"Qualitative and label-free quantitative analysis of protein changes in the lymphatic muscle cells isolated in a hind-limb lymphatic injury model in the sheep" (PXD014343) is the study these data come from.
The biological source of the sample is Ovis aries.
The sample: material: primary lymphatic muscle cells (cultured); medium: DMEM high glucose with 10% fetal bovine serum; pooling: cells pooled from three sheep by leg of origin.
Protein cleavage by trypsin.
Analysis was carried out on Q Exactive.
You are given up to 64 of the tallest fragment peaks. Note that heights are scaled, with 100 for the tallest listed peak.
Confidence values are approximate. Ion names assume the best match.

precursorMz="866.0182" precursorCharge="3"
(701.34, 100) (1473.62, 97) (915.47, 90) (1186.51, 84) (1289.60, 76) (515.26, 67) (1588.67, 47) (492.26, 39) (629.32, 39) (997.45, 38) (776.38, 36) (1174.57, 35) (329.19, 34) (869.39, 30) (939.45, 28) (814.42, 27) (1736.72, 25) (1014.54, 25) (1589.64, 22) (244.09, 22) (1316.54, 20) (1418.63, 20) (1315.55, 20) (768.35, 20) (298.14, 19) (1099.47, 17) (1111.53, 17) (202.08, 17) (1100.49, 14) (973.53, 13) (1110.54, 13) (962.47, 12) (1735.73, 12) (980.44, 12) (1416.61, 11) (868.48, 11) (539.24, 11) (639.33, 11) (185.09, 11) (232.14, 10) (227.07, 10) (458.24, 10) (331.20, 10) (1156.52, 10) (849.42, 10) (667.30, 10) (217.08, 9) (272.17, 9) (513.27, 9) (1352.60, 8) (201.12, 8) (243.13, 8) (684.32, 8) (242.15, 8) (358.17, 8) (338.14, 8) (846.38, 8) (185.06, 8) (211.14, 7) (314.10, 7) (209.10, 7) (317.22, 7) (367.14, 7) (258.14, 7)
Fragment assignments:
185.06: b2-NH3
202.08: b2
272.17: y2
314.10: b3-NH3
329.19: y3
492.26: y4
629.32: y5
776.38: y6
939.45: y7
1186.51: y9
1315.55: y10
1416.61: y11
1473.62: y12
Possible sequences:
1. NSEDGLNMFDGTESC(cam)YFHYGPR (high)
Modifications: carbamidomethylation on C15 | Molecular formula: C111H154N30O39S2 | Precursor mass error: -4.0 ppm | Order not shown by the fragments: N1-S2, E3-D10, S14-C15, P21-R22
Further peaks fit a co-eluting peptide: AHEPTYFTVDC(cam)TEAGQGDVSIGIK, 3+, precursor 865.74. Ions: b2 209.10, y3 317.22, b3 338.14, b7 846.38, y10 973.53